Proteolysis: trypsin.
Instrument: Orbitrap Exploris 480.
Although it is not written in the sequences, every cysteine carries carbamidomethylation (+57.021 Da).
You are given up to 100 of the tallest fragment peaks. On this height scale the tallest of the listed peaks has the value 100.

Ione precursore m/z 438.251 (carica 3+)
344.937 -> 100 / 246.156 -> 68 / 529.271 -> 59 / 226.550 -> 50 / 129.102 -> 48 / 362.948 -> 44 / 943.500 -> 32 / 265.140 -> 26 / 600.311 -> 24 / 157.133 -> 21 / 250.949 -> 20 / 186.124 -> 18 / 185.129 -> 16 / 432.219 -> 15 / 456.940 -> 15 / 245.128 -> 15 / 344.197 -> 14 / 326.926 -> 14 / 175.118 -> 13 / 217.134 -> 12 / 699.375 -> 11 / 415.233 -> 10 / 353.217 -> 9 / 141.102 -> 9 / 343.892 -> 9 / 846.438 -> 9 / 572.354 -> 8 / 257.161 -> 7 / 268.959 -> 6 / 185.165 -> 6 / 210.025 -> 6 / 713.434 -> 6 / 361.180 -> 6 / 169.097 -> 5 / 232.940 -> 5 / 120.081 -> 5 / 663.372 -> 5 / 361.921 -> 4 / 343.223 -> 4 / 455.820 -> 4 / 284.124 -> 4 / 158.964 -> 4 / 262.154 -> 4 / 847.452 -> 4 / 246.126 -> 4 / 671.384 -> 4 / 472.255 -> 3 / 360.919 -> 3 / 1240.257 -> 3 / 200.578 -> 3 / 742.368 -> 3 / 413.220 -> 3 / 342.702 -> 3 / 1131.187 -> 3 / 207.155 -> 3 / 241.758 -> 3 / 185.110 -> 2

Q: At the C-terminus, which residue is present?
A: Arginine (R).

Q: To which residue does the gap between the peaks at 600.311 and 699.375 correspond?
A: Observed 99.064, residue mass 99.068, matched to valine (V).

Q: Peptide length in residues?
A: A total of 13 residues.

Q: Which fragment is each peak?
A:
- 175.12: y1
- 246.16: y2
- 361.18: y3
- 432.22: y4
- 529.27: y5
- 265.14: y5++
- 600.31: y6
- 699.38: y7
- 846.44: y8
- 943.50: y9
- 472.26: y9++
- 185.13: b2
- 713.43: b7
- 353.22: b4-NH3
- 157.13: a2
- 257.16: internal-AGK
- 284.12: internal-PAD
- 344.20: internal-PFV
- 415.23: internal-PFVA
- 120.08: F immonium

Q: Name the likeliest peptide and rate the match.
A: IAGKPFVAPADAR - 0.99

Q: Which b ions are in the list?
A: b2 and b7.

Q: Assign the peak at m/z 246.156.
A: m/z 246.156, ion y2, the last 2 residues (AR), charge 1+.

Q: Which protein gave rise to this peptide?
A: Tail specific protease domain-containing protein (FOMPIDRAFT_1160890, S8FUV1, Fomitopsis schrenkii), residues 37 to 49.